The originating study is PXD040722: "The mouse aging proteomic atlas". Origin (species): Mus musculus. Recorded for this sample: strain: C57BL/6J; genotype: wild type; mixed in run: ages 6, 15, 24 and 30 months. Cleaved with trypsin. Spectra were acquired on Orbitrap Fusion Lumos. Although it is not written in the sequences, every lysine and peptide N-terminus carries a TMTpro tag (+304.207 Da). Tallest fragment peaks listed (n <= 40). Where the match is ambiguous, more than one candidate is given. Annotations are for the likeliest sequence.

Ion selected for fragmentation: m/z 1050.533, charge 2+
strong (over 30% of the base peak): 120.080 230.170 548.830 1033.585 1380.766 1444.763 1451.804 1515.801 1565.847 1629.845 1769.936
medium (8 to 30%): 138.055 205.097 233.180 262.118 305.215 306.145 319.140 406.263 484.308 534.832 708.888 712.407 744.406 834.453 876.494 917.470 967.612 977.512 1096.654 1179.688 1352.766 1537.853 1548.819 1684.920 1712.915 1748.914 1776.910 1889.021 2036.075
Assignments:
* 406.263 = b1 +T
* 967.612 = b3 +KE
* 1096.654 = b4 +E
* 1444.763 = b7 +M(+15.99)SN
* 1515.801 = b8 +A
* 1629.845 = b9 +N
* 1776.910 = b10 +F
* 917.470 = b11²⁺ +G
* 306.145 = y3-H2O
* 1179.688 = b5-CH4SO
* 1380.766 = b7-CH4SO
* 1451.804 = b8-CH4SO
* 1565.847 = b9-CH4SO
* 1712.915 = b10-CH4SO
* 1769.936 = b11-CH4SO
* 1748.914 = a10
* 319.140 = internal-NFG
* 120.080 = immonium F
* 305.215 = cleaved tag
Best hit: TKEEM(+15.99)SNANFGFT
Reliability: confident, 99%
Calculated mass: 2099.0491 Da
Explained intensity: 61%
Bond coverage: 8 of 12
Protein match: NADH dehydrogenase [ubiquinone] 1 alpha subcomplex subunit 13 (Ndufa13, Q9ERS2)
Residues: 129-141
Taxon: Mus musculus
Specificity: one end was not made by the enzyme